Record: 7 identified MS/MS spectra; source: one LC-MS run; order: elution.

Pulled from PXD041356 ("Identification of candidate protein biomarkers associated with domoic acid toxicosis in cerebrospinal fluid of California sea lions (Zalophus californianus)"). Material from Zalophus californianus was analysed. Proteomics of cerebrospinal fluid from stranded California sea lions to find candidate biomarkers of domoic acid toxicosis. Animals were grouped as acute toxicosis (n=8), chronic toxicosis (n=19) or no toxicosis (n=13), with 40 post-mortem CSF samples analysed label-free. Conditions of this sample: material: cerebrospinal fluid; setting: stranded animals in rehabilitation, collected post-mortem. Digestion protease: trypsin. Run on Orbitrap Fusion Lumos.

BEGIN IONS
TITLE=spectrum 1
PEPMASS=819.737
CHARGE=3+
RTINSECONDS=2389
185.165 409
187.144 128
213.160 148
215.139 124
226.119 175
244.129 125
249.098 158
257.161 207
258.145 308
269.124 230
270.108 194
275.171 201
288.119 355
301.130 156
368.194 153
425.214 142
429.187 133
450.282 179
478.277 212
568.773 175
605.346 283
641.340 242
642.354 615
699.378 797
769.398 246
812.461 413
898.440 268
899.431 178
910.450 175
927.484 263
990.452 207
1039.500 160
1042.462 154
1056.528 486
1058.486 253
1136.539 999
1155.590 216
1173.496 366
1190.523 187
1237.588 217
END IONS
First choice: VLQHYQEC[+57.0215]DKVEDLGPGNVQK at M+1 99%
PTMs: carbamidomethylation on C8
Matched intensity: 63%
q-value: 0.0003
Neutral mass: 2456.189 Da (M+1 peak)
Order not shown by the fragments: V1-L2, Q3-H4, C8-D9, P16-V19, Q20-K21
Fragment assignments: 185.165 is a2, 213.160 is b2, 244.129 is int(DK), 257.161 is y2-H2O, 258.145 is y2-NH3, 269.124 is int(PGN), 275.171 is y2, 301.130 is int(HY), 368.194 is int(PGNV), 429.187 is int(QHY), 450.282 is a4, 478.277 is b4, 641.340 is b5, 642.354 is y6, 699.378 is y7, 769.398 is b6, 812.461 is y8, 898.440 is b7, 899.431 is y16-H2O^2+, 927.484 is y9, 1039.500 is y10-NH3, 1056.528 is y10, 1155.590 is y11, 1173.496 is b9

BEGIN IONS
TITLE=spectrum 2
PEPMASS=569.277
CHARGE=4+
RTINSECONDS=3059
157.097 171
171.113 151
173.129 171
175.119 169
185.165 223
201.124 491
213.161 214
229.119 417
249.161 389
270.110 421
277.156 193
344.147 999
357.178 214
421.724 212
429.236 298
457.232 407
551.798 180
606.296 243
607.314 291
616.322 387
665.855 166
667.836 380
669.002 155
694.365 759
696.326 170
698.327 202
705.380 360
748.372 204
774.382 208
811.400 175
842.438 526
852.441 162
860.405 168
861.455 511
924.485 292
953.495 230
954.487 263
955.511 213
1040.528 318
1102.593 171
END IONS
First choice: VEDLPGDC[+57.0215]GVEFIHDESVKK at M+1 99%
PTMs: carbamidomethylation on C8
Matched intensity: 58%
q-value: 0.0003
Neutral mass: 2273.079 Da (M+1 peak)
Order not shown by the fragments: V1-E2, G6-D7, F12-I13, D15-K20
Fragment assignments: 157.097 is int(GV), 201.124 is a2, 229.119 is b2, 270.110 is int(PGD), 344.147 is b3, 421.724 is y7^2+, 429.236 is a4, 457.232 is b4, 551.798 is y9^2+, 606.296 is y16^3+, 607.314 is y10-H2O^2+, 616.322 is y10^2+, 665.855 is y11^2+, 694.365 is y12^2+, 705.380 is y6, 774.382 is y13^2+, 842.438 is y7, 860.405 is y15^2+, 1102.593 is y9

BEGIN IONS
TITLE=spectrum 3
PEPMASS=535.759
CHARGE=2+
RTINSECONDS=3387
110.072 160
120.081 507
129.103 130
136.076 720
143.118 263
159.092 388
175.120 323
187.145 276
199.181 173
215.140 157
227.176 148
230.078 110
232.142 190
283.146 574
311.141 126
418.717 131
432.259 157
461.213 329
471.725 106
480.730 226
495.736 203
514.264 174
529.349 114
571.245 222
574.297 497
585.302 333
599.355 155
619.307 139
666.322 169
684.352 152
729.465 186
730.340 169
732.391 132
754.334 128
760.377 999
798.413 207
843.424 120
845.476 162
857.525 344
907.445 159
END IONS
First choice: YFWINGDR 99%
PTMs: none
Matched intensity: 46%
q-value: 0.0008
Neutral mass: 1069.503 Da
Order not shown by the fragments: N5-D7
Fragment assignments: 120.081 is imm(F), 136.076 is imm(Y), 159.092 is imm(W), 175.120 is y1, 283.146 is a2, 311.141 is b2, 461.213 is y4, 574.297 is y5, 760.377 is y6, 907.445 is y7

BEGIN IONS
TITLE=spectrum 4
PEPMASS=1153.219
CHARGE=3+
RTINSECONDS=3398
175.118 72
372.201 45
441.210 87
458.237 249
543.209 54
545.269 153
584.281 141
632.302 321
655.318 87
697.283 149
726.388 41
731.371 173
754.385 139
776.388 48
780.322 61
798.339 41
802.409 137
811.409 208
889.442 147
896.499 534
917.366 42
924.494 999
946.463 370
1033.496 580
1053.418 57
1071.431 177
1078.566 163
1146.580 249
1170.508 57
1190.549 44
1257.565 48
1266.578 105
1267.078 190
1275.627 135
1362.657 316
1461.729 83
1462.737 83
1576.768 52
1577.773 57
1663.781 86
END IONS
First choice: SAGRPDAVGLPGPGGSEDTASDVSELSGSAVSSPGER at M+2 99%
PTMs: none
Matched intensity: 88%
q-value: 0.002
Neutral mass: 3456.635 Da (M+2 peak)
Order not shown by the fragments: S1-R4, P5-D6, P11-G12, P13-A20, S21-D22, P34-E36
Fragment assignments: 175.118 is y1, 372.201 is b4, 441.210 is y4-NH3, 458.237 is y4, 543.209 is int(PGGSED), 545.269 is y5, 584.281 is b6, 632.302 is y6, 655.318 is b7, 726.388 is a8, 731.371 is y7, 754.385 is b8, 802.409 is y8, 811.409 is b9, 889.442 is y9, 896.499 is a10, 924.494 is b10, 946.463 is y10, 1033.496 is y11, 1078.566 is b12, 1146.580 is y12, 1257.565 is y27-H2O^2+, 1266.578 is y27^2+, 1267.078 is y27^2+ 13C, 1275.627 is y13, 1362.657 is y14, 1461.729 is y15, 1462.737 is y15 13C, 1663.781 is y17

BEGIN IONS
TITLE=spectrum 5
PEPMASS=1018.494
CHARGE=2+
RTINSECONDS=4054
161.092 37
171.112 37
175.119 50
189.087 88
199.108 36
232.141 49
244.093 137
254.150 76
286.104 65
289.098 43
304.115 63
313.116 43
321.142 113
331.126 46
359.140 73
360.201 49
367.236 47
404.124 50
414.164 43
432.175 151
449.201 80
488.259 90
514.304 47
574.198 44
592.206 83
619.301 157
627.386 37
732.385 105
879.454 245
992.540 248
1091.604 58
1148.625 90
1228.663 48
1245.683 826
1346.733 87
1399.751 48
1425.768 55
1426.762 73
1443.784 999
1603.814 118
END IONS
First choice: TSDQC[+57.0215]PTPGVIFLMQQGR at M+1 99%
PTMs: carbamidomethylation on C5
Matched intensity: 95%
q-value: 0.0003
Neutral mass: 2034.973 Da (M+1 peak)
Order not shown by the fragments: T1-S2
Fragment assignments: 161.092 is a2, 171.112 is int(PT-CO), 175.119 is y1, 189.087 is b2, 199.108 is int(PT), 232.141 is y2, 244.093 is int(DQ), 254.150 is int(PGV), 286.104 is b3-H2O, 289.098 is int(QC[+57.0215]), 304.115 is b3, 313.116 is int(SDQ-H2O), 331.126 is int(SDQ), 359.140 is int(C[+57.0215]PT), 360.201 is y3, 367.236 is int(PGVI), 404.124 is int(DQC[+57.0215]), 414.164 is b4-H2O, 432.175 is b4, 488.259 is y4, 514.304 is int(PGVIF), 574.198 is b5-H2O, 592.206 is b5, 619.301 is y5, 627.386 is int(PGVIFL), 732.385 is y6, 879.454 is y7, 992.540 is y8, 1091.604 is y9, 1148.625 is y10, 1228.663 is y11-NH3, 1245.683 is y11, 1346.733 is y12, 1425.768 is y13-H2O, 1426.762 is y13-NH3, 1443.784 is y13, 1603.814 is y14

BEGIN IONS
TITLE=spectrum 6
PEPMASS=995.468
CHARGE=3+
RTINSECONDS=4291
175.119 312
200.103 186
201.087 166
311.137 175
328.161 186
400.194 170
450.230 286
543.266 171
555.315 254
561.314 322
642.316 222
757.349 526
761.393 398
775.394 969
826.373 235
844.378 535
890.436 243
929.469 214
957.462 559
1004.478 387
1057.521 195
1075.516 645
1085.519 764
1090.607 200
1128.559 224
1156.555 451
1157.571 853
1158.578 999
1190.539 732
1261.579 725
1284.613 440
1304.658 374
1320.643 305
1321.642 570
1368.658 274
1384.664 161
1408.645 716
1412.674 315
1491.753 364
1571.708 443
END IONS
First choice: RQDLEDSLQAQQYFADANEAESWLR at M+1 99%
PTMs: none
Matched intensity: 66%
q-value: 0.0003
Neutral mass: 2983.382 Da (M+1 peak)
Order not shown by the fragments: R1-D3, L4-E5, A20-E21, S22-L24
Fragment assignments: 175.119 is y1, 200.103 is int(QA), 201.087 is int(EA), 311.137 is int(YF), 328.161 is int(QAQ), 400.194 is b3, 543.266 is b9^2+, 561.314 is y4, 642.316 is b5, 757.349 is b6, 761.393 is y6, 826.373 is b7-H2O, 844.378 is b7, 890.436 is y7, 929.469 is a8, 957.462 is b8, 1004.478 is y8, 1057.521 is a9, 1075.516 is y9, 1085.519 is b9, 1128.559 is a10, 1156.555 is b10, 1190.539 is y10, 1261.579 is y11, 1284.613 is b11, 1408.645 is y12, 1412.674 is b12, 1571.708 is y13

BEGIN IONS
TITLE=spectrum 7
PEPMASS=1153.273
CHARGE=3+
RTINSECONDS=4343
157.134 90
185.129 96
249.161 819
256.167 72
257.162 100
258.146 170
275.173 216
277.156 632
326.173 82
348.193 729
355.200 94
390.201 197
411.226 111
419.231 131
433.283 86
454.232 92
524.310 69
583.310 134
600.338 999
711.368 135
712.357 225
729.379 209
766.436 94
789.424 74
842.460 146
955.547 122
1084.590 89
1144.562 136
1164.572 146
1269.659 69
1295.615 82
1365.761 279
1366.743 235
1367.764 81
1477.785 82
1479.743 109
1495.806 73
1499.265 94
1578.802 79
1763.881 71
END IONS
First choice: YIAIASTTVETTEPEKEVEPALELLEPIDQK at M+1 90%
PTMs: none
Matched intensity: 79%
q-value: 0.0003
Neutral mass: 3456.797 Da (M+1 peak)
Order not shown by the fragments: Y1-I2, I4-E19, P20-L22, Q30-K31
Fragment assignments: 157.134 is int(IA-CO), 185.129 is int(IA), 249.161 is a2, 256.167 is int(AIA), 257.162 is y2-H2O, 258.146 is y2-NH3, 275.173 is y2, 277.156 is b2, 326.173 is int(VEP), 348.193 is b3, 355.200 is int(PEK), 390.201 is y3, 411.226 is int(EPAL), 454.232 is int(PIDQ), 524.310 is int(PALEL), 583.310 is y5-NH3, 600.338 is y5, 711.368 is y6-H2O, 712.357 is y6-NH3, 729.379 is y6, 842.460 is y7, 955.547 is y8, 1084.590 is y9, 1365.761 is y12, 1477.785 is b27^2+